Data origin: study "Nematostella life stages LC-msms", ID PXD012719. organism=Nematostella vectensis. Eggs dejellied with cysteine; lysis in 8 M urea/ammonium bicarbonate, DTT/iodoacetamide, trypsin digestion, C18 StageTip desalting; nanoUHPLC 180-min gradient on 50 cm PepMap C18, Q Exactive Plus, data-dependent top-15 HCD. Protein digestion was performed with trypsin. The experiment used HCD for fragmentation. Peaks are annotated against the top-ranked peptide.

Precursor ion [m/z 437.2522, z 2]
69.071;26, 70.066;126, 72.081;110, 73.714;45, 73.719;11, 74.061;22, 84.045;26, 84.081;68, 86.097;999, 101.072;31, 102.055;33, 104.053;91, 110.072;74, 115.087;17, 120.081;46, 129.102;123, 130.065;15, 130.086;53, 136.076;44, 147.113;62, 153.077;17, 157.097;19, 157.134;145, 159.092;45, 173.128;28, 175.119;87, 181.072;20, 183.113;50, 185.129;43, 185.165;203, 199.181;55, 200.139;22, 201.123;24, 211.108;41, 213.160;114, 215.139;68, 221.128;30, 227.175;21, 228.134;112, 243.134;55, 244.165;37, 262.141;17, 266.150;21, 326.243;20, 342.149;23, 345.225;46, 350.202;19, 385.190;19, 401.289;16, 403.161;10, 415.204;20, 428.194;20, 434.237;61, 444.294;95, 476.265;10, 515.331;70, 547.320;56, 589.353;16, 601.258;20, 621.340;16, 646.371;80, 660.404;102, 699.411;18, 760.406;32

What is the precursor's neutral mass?
Take the m/z, subtract 1.00728, multiply what remains by 2, and you get 872.490 Da.

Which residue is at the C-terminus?
Arginine (R).

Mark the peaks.
175.119: y(1) +R | 345.225: y(3) +GL | 444.294: y(4) +V | 515.331: y(5) +A | 646.371: y(6) +M | 228.134: b(2) +LN | 211.108: b(2)-NH3 | 342.149: b(3)-NH3 | 200.139: a(2) | 129.102: int(VG-CO) | 157.097: int(VG) | 72.081: immonium V | 86.097: immonium L/I | 104.053: immonium M

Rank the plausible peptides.
LNMAVGLR - firm

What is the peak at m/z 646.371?
m/z: 646.371 | Ion: y(6) | Description: the last 6 residues (MAVGLR), charge 1+

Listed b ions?
b2.

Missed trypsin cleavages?
The peptide contains none.

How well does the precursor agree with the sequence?
Against the calculated m/z of 437.2524, the error is -0.4 ppm.